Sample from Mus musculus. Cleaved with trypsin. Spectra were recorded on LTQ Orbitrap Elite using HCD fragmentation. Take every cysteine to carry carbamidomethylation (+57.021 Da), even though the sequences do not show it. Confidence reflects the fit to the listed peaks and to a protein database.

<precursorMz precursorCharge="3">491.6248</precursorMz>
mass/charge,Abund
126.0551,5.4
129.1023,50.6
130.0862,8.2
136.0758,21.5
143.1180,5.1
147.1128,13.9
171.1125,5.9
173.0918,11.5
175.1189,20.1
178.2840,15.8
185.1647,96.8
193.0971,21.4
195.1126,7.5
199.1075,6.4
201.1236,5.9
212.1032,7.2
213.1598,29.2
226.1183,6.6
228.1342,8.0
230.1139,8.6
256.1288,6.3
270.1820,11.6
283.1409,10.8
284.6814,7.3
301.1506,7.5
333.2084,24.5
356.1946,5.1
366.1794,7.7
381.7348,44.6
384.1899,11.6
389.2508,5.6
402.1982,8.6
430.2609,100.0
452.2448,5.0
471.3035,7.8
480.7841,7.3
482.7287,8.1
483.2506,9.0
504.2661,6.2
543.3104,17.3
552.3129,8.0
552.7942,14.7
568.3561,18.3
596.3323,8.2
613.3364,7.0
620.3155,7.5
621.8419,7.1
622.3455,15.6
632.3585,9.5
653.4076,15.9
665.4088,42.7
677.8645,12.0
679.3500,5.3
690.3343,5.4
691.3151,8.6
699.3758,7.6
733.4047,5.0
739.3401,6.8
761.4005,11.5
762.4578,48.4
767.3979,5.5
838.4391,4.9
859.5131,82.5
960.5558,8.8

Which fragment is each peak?
  175.1189 y1 +R
  471.3035 y4 +PKA
  568.3561 y5 +P
  284.6814 y5^2
  665.4088 y6 +P
  333.2084 y6^2
  762.4578 y7 +P
  381.7348 y7^2
  859.5131 y8 +P
  430.2609 y8^2
  960.5558 y9 +T
  480.7841 y9^2
  213.1598 b2 +LV
  270.1820 b3 +G
  622.3455 y13-NH3^2
  185.1647 a2
  171.1125 internal TP-CO
  173.0918 internal AT
  195.1126 internal PP
  199.1075 internal TP
  212.1032 internal GAT-H2O
  228.1342 internal VGA
  230.1139 internal GAT
  301.1506 internal GATA

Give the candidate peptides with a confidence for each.
1. LVGATATPPPPPKAR (99%)

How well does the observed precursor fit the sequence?
+1.0 ppm, based on a calculated m/z of 491.6243.

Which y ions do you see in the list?
y1, y4, y5, y6, y7, y8 and y9.

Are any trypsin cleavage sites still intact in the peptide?
Cleavage did not occur after K13; the total is 1.